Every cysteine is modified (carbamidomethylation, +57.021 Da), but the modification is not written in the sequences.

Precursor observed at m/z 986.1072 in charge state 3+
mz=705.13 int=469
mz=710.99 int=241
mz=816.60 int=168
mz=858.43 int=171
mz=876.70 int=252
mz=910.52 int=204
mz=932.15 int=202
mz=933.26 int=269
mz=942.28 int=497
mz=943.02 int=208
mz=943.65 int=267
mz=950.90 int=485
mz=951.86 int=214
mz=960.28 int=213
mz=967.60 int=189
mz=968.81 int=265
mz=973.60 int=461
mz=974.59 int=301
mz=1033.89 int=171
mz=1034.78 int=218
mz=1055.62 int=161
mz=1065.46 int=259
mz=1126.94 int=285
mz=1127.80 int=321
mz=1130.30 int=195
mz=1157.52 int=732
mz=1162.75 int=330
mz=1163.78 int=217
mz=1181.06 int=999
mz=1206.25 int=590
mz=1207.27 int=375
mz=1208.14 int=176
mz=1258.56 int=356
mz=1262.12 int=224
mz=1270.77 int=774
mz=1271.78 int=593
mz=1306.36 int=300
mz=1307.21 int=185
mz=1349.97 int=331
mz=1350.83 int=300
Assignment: GAESAESADAAIMNNDPNFTETIDESKK isolated at M+1
Posterior probability: 0.30
Next best: GAESAESADAAIMNNDPN[+0.9840]FTETIDESKK, 0.20; GAESAESADAAIMNN[+0.9840]DPNFTETIDESKK, 0.20; GAESAESADAAIMN[+0.9840]NDPNFTETIDESKK, 0.15; other, 0.15
Protein: Contactin-associated protein-like 2 (Cntnap2, Q9CPW0); Protein's organism: Mus musculus
Labelled peaks for the leading candidate: 705.13 y12++; 876.70 y15++; 942.28 y16++; 1033.89 y18++; 1126.94 y20++; 1162.75 y21++; 1206.25 y22++; 1270.77 y23++; 1306.36 y24++; 1349.97 y25++; 960.28 b11

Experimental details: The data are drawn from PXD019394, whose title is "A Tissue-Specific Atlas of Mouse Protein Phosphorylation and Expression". Sample source (organism): Mus musculus. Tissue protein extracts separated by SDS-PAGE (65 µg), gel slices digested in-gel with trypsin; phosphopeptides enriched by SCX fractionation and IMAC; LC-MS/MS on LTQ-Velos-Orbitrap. Sample conditions: run type: fraction series; material: brain; extract: whole proteome, in-gel tryptic digest; fraction: 3. The protease used was trypsin. Acquired with CID fragmentation. Low-resolution MS/MS; allow 0.5 m/z on fragment masses.